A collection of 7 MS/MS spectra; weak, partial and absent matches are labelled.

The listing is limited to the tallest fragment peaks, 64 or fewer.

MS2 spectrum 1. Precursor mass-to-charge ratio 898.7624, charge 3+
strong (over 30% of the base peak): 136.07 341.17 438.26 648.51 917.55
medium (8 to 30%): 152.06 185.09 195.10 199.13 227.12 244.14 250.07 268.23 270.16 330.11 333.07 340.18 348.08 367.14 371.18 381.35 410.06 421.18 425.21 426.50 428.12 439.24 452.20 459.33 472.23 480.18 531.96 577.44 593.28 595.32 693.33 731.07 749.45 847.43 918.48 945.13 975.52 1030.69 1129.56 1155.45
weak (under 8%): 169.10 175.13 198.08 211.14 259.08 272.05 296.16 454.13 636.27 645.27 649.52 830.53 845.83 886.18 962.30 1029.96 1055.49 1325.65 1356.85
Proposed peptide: unknown
Neutral mass: 2693.265 Da

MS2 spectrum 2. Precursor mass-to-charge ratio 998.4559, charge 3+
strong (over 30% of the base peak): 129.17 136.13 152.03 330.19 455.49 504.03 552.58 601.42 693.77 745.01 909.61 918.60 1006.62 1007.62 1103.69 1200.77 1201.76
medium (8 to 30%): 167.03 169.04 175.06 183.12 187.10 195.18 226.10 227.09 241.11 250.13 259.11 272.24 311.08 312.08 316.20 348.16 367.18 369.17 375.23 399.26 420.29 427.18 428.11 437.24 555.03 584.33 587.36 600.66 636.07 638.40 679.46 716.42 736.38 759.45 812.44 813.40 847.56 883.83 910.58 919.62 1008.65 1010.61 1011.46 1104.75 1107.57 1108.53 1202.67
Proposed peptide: no reliable match
Neutral mass: 2992.346 Da

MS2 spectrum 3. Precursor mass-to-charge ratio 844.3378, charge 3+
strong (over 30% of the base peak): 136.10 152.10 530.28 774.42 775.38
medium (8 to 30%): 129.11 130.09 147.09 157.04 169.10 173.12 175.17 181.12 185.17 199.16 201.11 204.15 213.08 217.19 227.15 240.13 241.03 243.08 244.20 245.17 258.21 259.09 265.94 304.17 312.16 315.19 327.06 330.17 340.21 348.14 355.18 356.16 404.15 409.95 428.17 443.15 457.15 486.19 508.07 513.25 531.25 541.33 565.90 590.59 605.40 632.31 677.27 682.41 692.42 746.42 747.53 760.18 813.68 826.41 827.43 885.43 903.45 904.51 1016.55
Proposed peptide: unassigned
Neutral mass: 2529.992 Da

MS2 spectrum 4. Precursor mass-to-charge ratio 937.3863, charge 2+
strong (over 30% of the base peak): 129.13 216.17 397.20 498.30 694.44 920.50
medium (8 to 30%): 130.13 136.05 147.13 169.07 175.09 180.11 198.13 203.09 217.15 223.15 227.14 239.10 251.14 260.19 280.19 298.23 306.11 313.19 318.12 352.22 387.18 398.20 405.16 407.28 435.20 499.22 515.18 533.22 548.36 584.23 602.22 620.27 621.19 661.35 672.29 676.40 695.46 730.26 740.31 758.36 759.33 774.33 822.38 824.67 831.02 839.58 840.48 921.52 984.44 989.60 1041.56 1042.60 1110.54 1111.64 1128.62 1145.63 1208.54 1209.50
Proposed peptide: SDDSKSS(+79.97)S(+79.97)PEPVTHLK
Assignment confidence: 0.75
Competing matches: SDDSKS(+79.97)SS(+79.97)PEPVTHLK 0.10; SDDS(+79.97)KSSS(+79.97)PEPVTHLK 0.05
The doubt is over which residue is modified.
Neutral mass: 1872.758 Da
Interpreted peaks (first sequence): 147.13 (y1+ +K); 260.19 (y2+ +L); 397.20 (y3+ +H); 498.30 (y4+ +T); 694.44 (y6+ +PV); 920.50 (y8+ +PE); 203.09 (b2+ +SD); 318.12 (b3+ +D); 405.16 (b4+ +S); 533.22 (b5+ +K); 620.27 (b6+ +S); 129.13 (y1-H2O+); 676.40 (y6-H2O+); 989.60 (y9-H3PO4+); 387.18 (b4-H2O+); 515.18 (b5-H2O+); 602.22 (b6-H2O+); 175.09 (a2+); 398.20 (y3+ M+1); 499.22 (y4+ M+1); 621.19 (b6+ M+1); 695.46 (y6+ M+1); 921.52 (y8+ M+1)

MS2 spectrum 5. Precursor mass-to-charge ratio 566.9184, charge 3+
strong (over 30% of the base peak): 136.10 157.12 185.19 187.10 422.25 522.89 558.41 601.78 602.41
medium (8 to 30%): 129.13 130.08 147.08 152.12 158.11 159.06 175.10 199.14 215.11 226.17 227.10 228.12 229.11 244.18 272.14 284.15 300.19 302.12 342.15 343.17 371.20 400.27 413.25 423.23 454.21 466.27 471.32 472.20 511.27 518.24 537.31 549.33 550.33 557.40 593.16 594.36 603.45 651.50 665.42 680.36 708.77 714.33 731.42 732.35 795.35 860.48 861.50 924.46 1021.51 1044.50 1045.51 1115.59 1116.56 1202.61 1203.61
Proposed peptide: ALDVSAS(+79.97)DEEMARPK
Assignment confidence: 0.98
Bonds covered: 10 of 14
Neutral mass: 1697.733 Da
Interpreted peaks: 147.08 (y1+ +K); 244.18 (y2+ +P); 400.27 (y3+ +R); 471.32 (y4+ +A); 602.41 (y5+ +M); 731.42 (y6+ +E); 860.48 (y7+ +E); 185.19 (b2+ +AL); 300.19 (b3+ +D); 557.40 (b6+ +VSA); 549.33 (b10++); 129.13 (y1-H2O+); 130.08 (y1-NH3+); 226.17 (y2-H2O+); 1044.50 (y9-H3PO4+); 522.89 (y9-H3PO4++); 1115.59 (y10-H3PO4+); 558.41 (y10-H3PO4++); 1202.61 (y11-H3PO4+); 157.12 (a2+); 272.14 (a3+); 371.20 (b8-H3PO4++ or a4+); 603.45 (y5+ M+1); 732.35 (y6+ M+1); 861.50 (y7+ M+1); 1045.51 (y9-H3PO4+ M+1); 1116.56 (y10-H3PO4+ M+1); 1203.61 (y11-H3PO4+ M+1)

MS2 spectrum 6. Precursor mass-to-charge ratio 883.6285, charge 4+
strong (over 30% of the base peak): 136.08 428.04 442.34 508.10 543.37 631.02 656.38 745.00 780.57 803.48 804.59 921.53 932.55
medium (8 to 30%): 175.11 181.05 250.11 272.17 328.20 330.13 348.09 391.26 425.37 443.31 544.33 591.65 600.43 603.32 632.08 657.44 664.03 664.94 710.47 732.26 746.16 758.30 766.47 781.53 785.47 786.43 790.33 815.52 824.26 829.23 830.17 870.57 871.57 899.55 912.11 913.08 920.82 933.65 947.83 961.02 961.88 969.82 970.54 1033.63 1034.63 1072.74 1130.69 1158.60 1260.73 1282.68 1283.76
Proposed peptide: FSRPDES(+79.97)SQNRDSAPTT(+79.97)PTS(+79.97)PTEFLTPGLR
Assignment confidence: 0.30
Competing matches: FSRPDESSQNRDS(+79.97)APTT(+79.97)PTS(+79.97)PTEFLTPGLR 0.25; FSRPDESS(+79.97)QNRDSAPTT(+79.97)PTS(+79.97)PTEFLTPGLR 0.20; another sequence or form 0.25
The doubt is over which residue is modified.
Neutral mass: 3530.485 Da
Interpreted peaks (first sequence): 175.11 (y1+ +R); 442.34 (y4+ +PGL); 543.37 (y5+ +T); 272.17 (y5++); 656.38 (y6+ +L); 803.48 (y7+ +F); 932.55 (y8+ +E); 1033.63 (y9+ +T); 1130.69 (y10+ +P); 391.26 (b3+ +FSR); 603.32 (b5+ +PD); 732.26 (b6+ +E); 328.20 (y3-NH3+); 785.47 (y7-H2O+); 600.43 (y11-H3PO4++); 745.00 (b13-H3PO4++); 780.57 (b14-H3PO4++); 829.23 (b15-H3PO4++ or b14++); 443.31 (y4+ M+1); 544.33 (y5+ M+1); 657.44 (y6+ M+1); 804.59 (y7+ M+1); 933.65 (y8+ M+1); 1034.63 (y9+ M+1)

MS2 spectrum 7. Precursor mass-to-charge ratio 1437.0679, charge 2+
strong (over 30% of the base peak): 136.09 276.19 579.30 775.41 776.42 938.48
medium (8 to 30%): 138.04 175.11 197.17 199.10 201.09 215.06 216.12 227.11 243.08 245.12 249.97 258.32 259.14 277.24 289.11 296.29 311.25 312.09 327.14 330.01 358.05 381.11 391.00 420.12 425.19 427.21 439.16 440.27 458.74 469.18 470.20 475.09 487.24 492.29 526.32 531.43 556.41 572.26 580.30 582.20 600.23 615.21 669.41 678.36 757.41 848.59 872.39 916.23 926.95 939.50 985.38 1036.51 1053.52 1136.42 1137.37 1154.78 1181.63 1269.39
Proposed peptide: EIEDLSQSQS(+79.97)PES(+79.97)ETDYPVSTDTR
Assignment confidence: 0.35
Competing matches: EIEDLSQS(+79.97)QS(+79.97)PESETDYPVSTDTR 0.20; EIEDLS(+79.97)QSQS(+79.97)PESETDYPVSTDTR 0.15; EIEDLSQSQS(+79.97)PESET(+79.97)DYPVSTDTR 0.10; another sequence or form 0.20
The doubt is over which residue is modified.
Neutral mass: 2872.121 Da
Interpreted peaks (first sequence): 175.11 (y1+ +R); 276.19 (y2+ +T); 492.29 (y4+ +TD); 579.30 (y5+ +S); 678.36 (y6+ +V); 775.41 (y7+ +P); 938.48 (y8+ +Y); 1053.52 (y9+ +D); 243.08 (b2+ +EI); 487.24 (b4+ +ED); 600.23 (b5+ +L); 259.14 (y2-NH3+); 757.41 (y7-H2O+); 1036.51 (y9-NH3+); 469.18 (b4-H2O+); 582.20 (b5-H2O+); 669.41 (b6-H2O+); 215.06 (a2+); 572.26 (a5+); 136.09 (immonium Y); 776.42 (y7+ M+1); 939.50 (y8+ M+1)

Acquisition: Origin (species): Mus musculus. Instrument | Orbitrap Fusion Lumos. Fragment masses are of low resolution, good to about 0.5 m/z.